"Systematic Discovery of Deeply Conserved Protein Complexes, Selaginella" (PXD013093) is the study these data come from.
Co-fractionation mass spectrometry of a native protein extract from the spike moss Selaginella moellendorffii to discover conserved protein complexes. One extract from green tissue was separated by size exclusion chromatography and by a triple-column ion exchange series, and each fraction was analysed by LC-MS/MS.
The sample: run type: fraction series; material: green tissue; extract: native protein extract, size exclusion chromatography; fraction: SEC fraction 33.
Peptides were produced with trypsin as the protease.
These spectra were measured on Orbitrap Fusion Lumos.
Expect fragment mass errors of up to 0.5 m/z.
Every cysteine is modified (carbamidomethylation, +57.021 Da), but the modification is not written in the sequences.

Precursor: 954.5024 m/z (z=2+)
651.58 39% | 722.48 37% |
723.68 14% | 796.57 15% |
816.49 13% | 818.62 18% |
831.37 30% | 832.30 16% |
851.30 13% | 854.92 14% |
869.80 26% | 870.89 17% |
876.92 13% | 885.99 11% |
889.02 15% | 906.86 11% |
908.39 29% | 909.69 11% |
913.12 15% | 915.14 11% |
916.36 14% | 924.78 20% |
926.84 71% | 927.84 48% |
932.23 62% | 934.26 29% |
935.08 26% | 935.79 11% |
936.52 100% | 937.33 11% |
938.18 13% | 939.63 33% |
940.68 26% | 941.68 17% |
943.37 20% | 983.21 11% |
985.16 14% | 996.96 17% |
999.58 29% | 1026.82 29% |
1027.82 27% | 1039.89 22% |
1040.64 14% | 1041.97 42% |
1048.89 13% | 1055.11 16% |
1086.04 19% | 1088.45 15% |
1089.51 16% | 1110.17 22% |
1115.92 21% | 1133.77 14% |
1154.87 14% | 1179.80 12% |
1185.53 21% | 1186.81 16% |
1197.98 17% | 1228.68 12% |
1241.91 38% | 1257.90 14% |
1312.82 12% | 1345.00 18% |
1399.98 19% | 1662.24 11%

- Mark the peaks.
  651.58 y5, 722.48 y6, 869.80 y7, 926.84 y8, 1154.87 y10, 1241.91 y11, 1312.82 y12, 1399.98 y13, 1662.24 y15, 1186.81 b11, 1257.90 b12, 1345.00 b13, 1039.89 y9 or b10, 723.68 y6 isotope, 870.89 y7 isotope, 927.84 y8 isotope

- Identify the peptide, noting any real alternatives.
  {"FVYVSASDLGFASYILR": 0.99}

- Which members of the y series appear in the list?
  y5, y6, y7, y8, y10, y11, y12, y13 and y15.

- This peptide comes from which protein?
  NAD(P)-binding domain-containing protein (SELMODRAFT_272175, D8T5V7), residues 162 to 178 (not unique: other genes encoding it, 1).

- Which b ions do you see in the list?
  b11, b12 and b13.